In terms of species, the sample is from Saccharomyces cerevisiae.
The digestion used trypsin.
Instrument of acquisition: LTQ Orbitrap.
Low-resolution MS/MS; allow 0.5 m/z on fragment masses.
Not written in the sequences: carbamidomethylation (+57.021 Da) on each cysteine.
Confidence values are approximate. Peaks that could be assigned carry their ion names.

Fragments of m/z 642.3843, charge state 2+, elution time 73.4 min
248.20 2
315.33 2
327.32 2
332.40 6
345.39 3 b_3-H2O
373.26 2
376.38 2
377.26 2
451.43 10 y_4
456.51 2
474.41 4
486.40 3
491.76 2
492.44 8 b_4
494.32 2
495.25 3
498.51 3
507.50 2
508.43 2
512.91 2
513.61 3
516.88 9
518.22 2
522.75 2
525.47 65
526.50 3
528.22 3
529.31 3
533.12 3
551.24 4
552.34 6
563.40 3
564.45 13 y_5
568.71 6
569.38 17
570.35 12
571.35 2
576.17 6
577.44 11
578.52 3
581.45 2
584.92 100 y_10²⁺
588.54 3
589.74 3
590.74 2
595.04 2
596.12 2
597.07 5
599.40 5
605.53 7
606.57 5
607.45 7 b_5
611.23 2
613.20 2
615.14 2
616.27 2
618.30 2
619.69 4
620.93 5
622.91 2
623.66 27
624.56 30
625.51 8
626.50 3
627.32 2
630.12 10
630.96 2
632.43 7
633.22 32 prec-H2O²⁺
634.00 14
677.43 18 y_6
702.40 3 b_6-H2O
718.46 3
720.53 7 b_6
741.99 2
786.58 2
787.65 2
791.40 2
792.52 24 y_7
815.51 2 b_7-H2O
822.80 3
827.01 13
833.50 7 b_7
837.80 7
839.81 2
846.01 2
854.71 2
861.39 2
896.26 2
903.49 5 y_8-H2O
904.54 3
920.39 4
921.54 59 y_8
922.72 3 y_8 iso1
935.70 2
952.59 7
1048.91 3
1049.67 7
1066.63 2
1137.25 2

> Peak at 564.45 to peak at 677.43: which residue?
The match is leucine or isoleucine (L/I): gap 112.98, residue mass 113.08.

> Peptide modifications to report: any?
Yes. Modification(s): a heavy SILAC label on K3 and a heavy SILAC label on K11.

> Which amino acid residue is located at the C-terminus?
Residue: lysine (K).

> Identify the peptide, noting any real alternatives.
DLK(+6.02)EDIILNAK(+6.02) [0.99]

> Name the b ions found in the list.
b4, b5, b6 and b7.